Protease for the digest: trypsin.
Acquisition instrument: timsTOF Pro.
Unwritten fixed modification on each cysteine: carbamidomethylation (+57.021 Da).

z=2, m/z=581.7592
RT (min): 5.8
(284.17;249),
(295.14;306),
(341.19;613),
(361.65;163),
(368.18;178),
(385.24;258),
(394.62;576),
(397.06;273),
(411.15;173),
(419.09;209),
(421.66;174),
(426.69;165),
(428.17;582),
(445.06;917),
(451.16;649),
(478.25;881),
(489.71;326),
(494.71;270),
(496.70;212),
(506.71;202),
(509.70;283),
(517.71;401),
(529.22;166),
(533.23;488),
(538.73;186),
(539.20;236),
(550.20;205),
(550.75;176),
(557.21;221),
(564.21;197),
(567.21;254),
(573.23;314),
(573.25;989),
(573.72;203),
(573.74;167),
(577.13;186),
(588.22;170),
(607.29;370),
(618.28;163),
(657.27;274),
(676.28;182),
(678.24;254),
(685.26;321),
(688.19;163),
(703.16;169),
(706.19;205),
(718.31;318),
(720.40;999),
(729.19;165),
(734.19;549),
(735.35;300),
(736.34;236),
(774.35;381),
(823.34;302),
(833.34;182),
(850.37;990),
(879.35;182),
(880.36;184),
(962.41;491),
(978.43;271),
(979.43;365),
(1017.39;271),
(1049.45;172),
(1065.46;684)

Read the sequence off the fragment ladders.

The precursor has m/z 581.7592 and charge 2+, which gives a neutral mass of 1161.504 Da.

Series: y; read from: C-terminus; start: water plus a proton (19.018):
y2 284.17: +265.15 = possibly H + K (order not shown)
y3 341.19: +57.02 = G
y4 478.25: +137.06 = H
y5 607.29: +129.04 = E
y6 735.35: +128.06 = Q
y7 850.37: +115.02 = D
y8 978.43: +128.06 = Q
y9 1065.46: +87.03 = S
Gap from the last y ion to MH+: 97.05 = P

b-ion series, N-terminus onward, starting at 1.007 (a proton):
b ion 428.17: +427.16 = a stretch that the mass alone does not identify
b ion 685.26: +257.09 = possibly C(+57.02) + P, or E + Q (order not shown)
b ion 879.35: +194.09 = possibly G + H, or P + P (order not shown)
Last b -> MH+ - H2O (whole peptide): 265.15 = possibly H + K (order not shown)

So far the sequence reads PSQDQEHG[265.15], with masses in place of the unread parts.

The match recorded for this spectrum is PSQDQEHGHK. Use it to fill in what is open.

HK weighs 265.154, for the gap of 265.15.
The peptide's calculated mass is 1161.516 Da.

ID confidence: 99%
Annotated peaks:
mz,ion
284.17,y2+
295.14,b3-H2O+
341.19,y3+
368.18,y6++
411.15,b4-NH3+
428.17,b4+
478.25,y4+
489.71,y8++
533.23,y9++
539.20,b5-NH3+
573.25,precursor-NH3++
607.29,y5+
657.27,a6+
685.26,b6+
718.31,y6-NH3+
735.35,y6+
833.34,y7-NH3+
850.37,y7+
879.35,b8+
880.36,b8+ 13C
978.43,y8+
1065.46,y9+